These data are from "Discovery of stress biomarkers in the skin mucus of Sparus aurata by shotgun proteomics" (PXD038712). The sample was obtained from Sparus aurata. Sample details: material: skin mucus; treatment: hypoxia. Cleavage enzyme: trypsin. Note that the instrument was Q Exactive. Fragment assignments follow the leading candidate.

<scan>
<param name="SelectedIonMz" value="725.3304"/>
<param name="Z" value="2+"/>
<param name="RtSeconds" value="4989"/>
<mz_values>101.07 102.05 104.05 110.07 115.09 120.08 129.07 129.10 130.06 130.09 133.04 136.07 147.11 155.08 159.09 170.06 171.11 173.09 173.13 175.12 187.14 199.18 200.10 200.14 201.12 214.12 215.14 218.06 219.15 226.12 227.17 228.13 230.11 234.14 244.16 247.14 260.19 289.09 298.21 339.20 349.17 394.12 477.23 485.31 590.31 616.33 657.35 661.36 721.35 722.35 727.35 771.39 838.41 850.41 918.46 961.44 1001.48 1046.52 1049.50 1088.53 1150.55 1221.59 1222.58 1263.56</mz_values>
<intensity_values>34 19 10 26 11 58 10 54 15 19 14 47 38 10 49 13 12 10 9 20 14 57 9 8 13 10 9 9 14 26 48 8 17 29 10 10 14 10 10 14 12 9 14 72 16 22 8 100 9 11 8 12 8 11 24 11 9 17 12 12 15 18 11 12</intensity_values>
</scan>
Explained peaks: 485.31 y4, 120.08 imm(F), 129.10 y1-H2O, 159.09 imm(W), 147.11 y1, 101.07 imm(Q), 918.46 y8, 130.09 y1-NH3, 1046.52 y10, 260.19 y2, 339.20 internal-PQL, 133.04 imm(C(cam)), 771.39 y7, 1263.56 y12, 289.09 internal-C[Carbamidomethyl]GA, 657.35 y6
Interpretation: WGC[Carbamidomethyl]GAFNGDPQLK
Confidence in the match: secure, 99%
Mods: carbamidomethylation on C3
Monoisotopic mass: 1448.6507 Da
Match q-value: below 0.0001
Measured neutral mass: 1448.646 Da